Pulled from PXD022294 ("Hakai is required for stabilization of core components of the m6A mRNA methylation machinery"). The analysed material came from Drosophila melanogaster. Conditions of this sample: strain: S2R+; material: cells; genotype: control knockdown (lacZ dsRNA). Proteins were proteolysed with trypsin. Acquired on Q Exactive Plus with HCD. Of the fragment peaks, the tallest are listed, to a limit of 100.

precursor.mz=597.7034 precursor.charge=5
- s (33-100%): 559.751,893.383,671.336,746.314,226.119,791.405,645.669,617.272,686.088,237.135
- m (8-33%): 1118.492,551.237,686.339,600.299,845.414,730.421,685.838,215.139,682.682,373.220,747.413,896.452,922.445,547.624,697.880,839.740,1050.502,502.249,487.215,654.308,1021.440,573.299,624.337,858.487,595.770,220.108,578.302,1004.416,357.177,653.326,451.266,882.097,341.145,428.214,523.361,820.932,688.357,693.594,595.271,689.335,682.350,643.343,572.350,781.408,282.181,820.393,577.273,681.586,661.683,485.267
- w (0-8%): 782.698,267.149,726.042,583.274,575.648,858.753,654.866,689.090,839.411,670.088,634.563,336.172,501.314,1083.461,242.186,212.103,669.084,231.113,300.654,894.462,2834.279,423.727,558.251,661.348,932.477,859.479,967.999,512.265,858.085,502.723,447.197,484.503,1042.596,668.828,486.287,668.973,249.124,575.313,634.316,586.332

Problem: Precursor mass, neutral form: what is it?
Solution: Neutral mass: 2983.481 Da; formula: (m/z − 1.00728) × 5.

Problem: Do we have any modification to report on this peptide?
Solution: Yes, it has oxidation on M12.

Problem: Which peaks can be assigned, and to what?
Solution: {"373.220": "y3 +PTR", "501.314": "y4 +K", "572.350": "y5 +A", "730.421": "y7 +GT", "858.487": "y8 +Q", "486.287": "y9²⁺ +I", "1042.596": "y10 +A", "697.880": "y13²⁺ +SHQ", "747.413": "y14²⁺ +V", "820.932": "y15²⁺ +M(+15.99)", "547.624": "y15³⁺", "894.462": "y16²⁺ +F", "967.999": "y17²⁺ +F", "645.669": "y17³⁺", "688.357": "y18³⁺ +Q", "845.414": "y22³⁺", "215.139": "b2 +TI", "451.266": "b4 +VH", "791.405": "b7 +PNE", "922.445": "b8 +M", "1050.502": "b9 +Q", "341.145": "int(PNE)"}

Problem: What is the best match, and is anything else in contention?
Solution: TIVHPNEMQFFM(+15.99)VSHQAIQGTAKPTR, probability 99%

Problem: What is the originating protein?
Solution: Protein argonaute-2 (AGO2, Q9VUQ5), residues 1105 to 1130; number of other genes with the same peptide: 1.